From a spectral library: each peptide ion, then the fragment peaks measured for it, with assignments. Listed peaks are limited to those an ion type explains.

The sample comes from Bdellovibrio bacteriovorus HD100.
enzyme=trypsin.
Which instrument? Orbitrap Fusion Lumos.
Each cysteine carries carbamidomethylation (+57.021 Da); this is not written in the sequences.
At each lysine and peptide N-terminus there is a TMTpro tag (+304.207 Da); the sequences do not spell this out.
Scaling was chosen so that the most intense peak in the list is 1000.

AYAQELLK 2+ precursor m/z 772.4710
[305.214, 1000] (intact tag), [376.251, 969] (b1), [451.319, 657] (y1), [980.534, 419] (b6), [348.257, 364] (a1),
[539.315, 322] (b2), [564.404, 318] (y2), [1093.618, 297] (b7), [806.527, 208] (y4), [738.414, 192] (b4),
[1168.690, 178] (y7), [677.487, 173] (y3), [511.316, 147] (a2), [610.351, 125] (b3)
Confidence in the match: very high

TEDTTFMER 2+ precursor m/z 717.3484
[784.366, 1000] (y6), [650.333, 325] (b3), [899.394, 239] (y7), [852.427, 191] (b5), [999.496, 165] (b6),
[834.420, 131] (b5-H2O), [304.162, 99] (y2), [708.342, 95] (parent-H2O^2), [1028.433, 94] (y8), [418.177, 93] (y3-NH3),
[751.382, 92] (b4), [683.317, 90] (y5), [1130.540, 90] (b7), [981.480, 89] (b6-H2O), [435.202, 77] (y3),
[535.306, 70] (b2), [971.505, 65] (a6), [582.270, 55] (y4), [565.242, 54] (y4-NH3), [305.216, 54] (intact tag),
[766.356, 50] (y6-H2O), [287.135, 48] (y2-NH3), [406.265, 46] (b1), [824.437, 40] (a5)
Confidence in the match: very high

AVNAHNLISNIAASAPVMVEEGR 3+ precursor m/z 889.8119
[456.255, 1000] (b6^2), [512.797, 659] (b7^2), [1216.597, 415] (y12), [569.339, 277] (b8^2), [916.453, 264] (y8),
[660.400, 246] (b4), [1530.758, 230] (y15), [1145.559, 211] (y11), [669.877, 193] (b10^2), [376.251, 192] (b1),
[399.233, 188] (b5^2), [660.870, 161] (b10-H2O^2), [1074.527, 159] (y10), [475.319, 149] (b2), [603.848, 135] (b9-H2O^2),
[726.416, 117] (b11^2), [612.856, 99] (b9^2), [1329.685, 98] (y13), [110.071, 95] (Imm-H), [1443.722, 83] (y14),
[797.458, 76] (b5), [987.491, 74] (y9), [761.936, 70] (b12^2), [589.362, 70] (b3), [1643.843, 55] (y16),
[717.905, 55] (b11-NH3^2), [911.502, 45] (b6), [632.403, 42] (a4), [305.214, 39] (intact tag), [361.183, 33] (y3),
[1513.742, 31] (y15-NH3), [232.140, 27] (y2), [1024.585, 24] (b7)
Confidence in the match: very high

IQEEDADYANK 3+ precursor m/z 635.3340
[1105.531, 1000] (b7), [565.363, 907] (y2), [418.298, 810] (b1), [136.075, 753] (Imm-Y), [546.357, 631] (b2),
[675.399, 608] (b3), [451.320, 498] (y1), [919.468, 367] (b5), [804.441, 284] (b4), [305.214, 263] (intact tag),
[548.334, 156] (y2-NH3), [619.374, 126] (y3-NH3), [990.508, 114] (b6), [799.465, 114] (y4), [1087.524, 107] (b7-H2O),
[390.303, 103] (a1), [241.081, 99] (int(EE-H2O)), [356.108, 96] (int(EED-H2O)), [302.097, 92] (int(DAD)), [914.486, 66] (y5),
[245.077, 63] (int(ED)), [374.119, 62] (int(EED)), [207.112, 58] (int(YA-CO)), [227.066, 49] (int(ED-H2O)), [259.092, 47] (int(EE)),
[235.107, 46] (int(YA)), [431.140, 43] (int(EDAD)), [776.446, 40] (a4), [902.450, 39] (b5-NH3), [658.371, 39] (b3-NH3),
[901.458, 38] (b5-H2O), [787.421, 37] (b4-NH3), [350.135, 31] (int(ADY)), [786.429, 27] (b4-H2O), [518.363, 27] (a2),
[782.438, 22] (y4-NH3), [1268.597, 16] (b8)
Confidence in the match: very high

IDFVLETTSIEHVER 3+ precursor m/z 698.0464
[779.461, 1000] (b4), [680.393, 954] (b3), [505.330, 492] (a2), [533.325, 435] (b2), [869.446, 364] (y7),
[1071.542, 334] (y9), [669.331, 297] (y5), [120.081, 276] (Imm-F), [970.491, 261] (y8), [418.298, 259] (b1),
[1200.582, 253] (y10), [892.545, 246] (b5), [540.287, 233] (y4), [782.412, 178] (y6), [1313.666, 148] (y11),
[175.118, 135] (y1), [652.398, 95] (a3), [1021.591, 86] (b6), [263.102, 79] (int(DF)), [1182.574, 74] (y10-H2O),
[243.134, 71] (int(LE)), [435.227, 70] (y7^2), [305.214, 66] (intact tag), [403.230, 65] (y3), [304.161, 63] (y2),
[485.750, 49] (y8^2), [651.320, 49] (y5-H2O), [390.303, 47] (a1), [270.647, 45] (y4^2), [391.711, 33] (y6^2),
[1053.527, 31] (y9-H2O), [1295.654, 28] (y11-H2O)
Confidence in the match: very high